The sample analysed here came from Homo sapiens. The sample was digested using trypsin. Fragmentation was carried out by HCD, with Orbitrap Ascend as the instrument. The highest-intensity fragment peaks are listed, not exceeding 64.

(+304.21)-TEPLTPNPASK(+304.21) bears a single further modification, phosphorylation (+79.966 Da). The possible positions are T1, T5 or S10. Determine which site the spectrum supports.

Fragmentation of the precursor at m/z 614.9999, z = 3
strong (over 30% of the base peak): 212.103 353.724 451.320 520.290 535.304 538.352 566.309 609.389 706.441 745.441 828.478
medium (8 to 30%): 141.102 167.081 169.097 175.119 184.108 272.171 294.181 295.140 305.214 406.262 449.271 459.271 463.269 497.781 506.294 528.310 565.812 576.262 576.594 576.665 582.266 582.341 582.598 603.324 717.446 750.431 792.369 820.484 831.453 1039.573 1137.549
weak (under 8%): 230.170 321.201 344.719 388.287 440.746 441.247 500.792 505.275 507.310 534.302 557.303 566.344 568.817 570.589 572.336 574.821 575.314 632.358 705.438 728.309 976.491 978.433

site: T5 | peptide: (+304.21)-TEPLT(+79.97)PNPASK(+304.21). The ions b1+ at 406.262, b2+ at 535.304 and b4+ at 745.441 fit T5 and not T1. A modification at T5 accounts for y4++ at 353.724, y2+ at 538.352 and y4+ at 706.441, whereas one at S10 does not.

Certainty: confident
Assigned peaks: y1+ +K(+304.21) = 451.320, y2+ +S = 538.352, y3+ +A = 609.389, y4+ +P = 706.441, y4++ = 353.724, y5+ +N = 820.484, y6++ +P = 459.271, b1+ +(+304.21)-T = 406.262, b2+ +E = 535.304, b3+ +P = 632.358, b4+ +L = 745.441, b7+ +T(+79.97)PN = 1137.549, y4-H2O++ = 344.719, y7-H3PO4++ = 500.792, b5-H3PO4+ = 828.478, b7-H3PO4+ = 1039.573, a2+ = 507.310, a4+ = 717.446, precursor-H3PO4+++ = 582.341, internal PA-CO = 141.102, internal PA = 169.097, internal PN-CO = 184.108, internal PN = 212.103, intact tag = 305.214